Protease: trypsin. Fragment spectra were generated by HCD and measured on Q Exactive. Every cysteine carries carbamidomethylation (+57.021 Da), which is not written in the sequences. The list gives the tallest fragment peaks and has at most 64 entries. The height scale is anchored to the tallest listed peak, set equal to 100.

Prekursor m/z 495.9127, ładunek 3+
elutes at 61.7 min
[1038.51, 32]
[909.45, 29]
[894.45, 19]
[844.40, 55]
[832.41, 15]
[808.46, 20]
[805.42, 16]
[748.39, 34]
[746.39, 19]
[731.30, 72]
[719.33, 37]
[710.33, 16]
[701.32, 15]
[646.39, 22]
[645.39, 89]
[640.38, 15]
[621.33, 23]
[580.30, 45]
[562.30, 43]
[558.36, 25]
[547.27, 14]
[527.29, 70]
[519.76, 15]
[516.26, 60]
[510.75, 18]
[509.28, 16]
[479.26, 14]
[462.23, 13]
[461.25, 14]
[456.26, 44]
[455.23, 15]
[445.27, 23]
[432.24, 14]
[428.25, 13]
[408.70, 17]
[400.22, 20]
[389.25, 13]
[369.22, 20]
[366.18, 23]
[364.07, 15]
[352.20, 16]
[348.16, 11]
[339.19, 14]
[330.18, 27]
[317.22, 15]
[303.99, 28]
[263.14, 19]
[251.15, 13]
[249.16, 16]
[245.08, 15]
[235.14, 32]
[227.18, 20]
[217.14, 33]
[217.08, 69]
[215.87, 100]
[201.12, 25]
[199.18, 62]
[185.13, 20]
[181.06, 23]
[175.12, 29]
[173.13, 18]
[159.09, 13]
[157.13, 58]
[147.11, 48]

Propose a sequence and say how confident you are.
DEPLHALYDGVEK
How sure: very high

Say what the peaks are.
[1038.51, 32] ?
[909.45, 29] ?
[894.45, 19] y8
[844.40, 55] ?
[832.41, 15] ?
[808.46, 20] ?
[805.42, 16] ?
[748.39, 34] ?
[746.39, 19] ?
[731.30, 72] ?
[719.33, 37] ?
[710.33, 16] y6
[701.32, 15] ?
[646.39, 22] ?
[645.39, 89] ?
[640.38, 15] ?
[621.33, 23] y11^2+
[580.30, 45] ?
[562.30, 43] ?
[558.36, 25] ?
[547.27, 14] y5
[527.29, 70] ?
[519.76, 15] ?
[516.26, 60] y9^2+
[510.75, 18] ?
[509.28, 16] ?
[479.26, 14] ?
[462.23, 13] ?
[461.25, 14] ?
[456.26, 44] ?
[455.23, 15] ?
[445.27, 23] ?
[432.24, 14] y4
[428.25, 13] ?
[408.70, 17] ?
[400.22, 20] ?
[389.25, 13] ?
[369.22, 20] ?
[366.18, 23] ?
[364.07, 15] ?
[352.20, 16] ?
[348.16, 11] ?
[339.19, 14] ?
[330.18, 27] ?
[317.22, 15] ?
[303.99, 28] ?
[263.14, 19] ?
[251.15, 13] ?
[249.16, 16] ?
[245.08, 15] b2
[235.14, 32] ?
[227.18, 20] ?
[217.14, 33] ?
[217.08, 69] a2
[215.87, 100] ?
[201.12, 25] ?
[199.18, 62] ?
[185.13, 20] ?
[181.06, 23] ?
[175.12, 29] ?
[173.13, 18] ?
[159.09, 13] ?
[157.13, 58] ?
[147.11, 48] y1
Looks chimeric with: EVHLTPYSLQAVK [z=3] - y3 317.22, b3 366.18, y4 445.27, b4 479.26, y5 558.36, b5 580.30, y6 645.39, y7 808.46